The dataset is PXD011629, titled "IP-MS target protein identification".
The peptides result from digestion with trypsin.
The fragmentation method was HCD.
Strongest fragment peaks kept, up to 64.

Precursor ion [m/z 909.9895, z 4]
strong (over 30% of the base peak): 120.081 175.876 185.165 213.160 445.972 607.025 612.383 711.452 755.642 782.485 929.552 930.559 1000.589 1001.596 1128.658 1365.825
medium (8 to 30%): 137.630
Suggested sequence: VIGTLEEVHM(+15.99)PQNGINHPGITALAQAFAVNPLLR
Probability correct: 60%
Measured neutral mass: 3635.929 Da
Annotation: 120.081 is immonium F; 185.165 is a2; 213.160 is b2; 612.383 is y5; 711.452 is y6; 782.485 is y7; 929.552 is y8; 1000.589 is y9; 1001.596 is y9 13C; 1128.658 is y10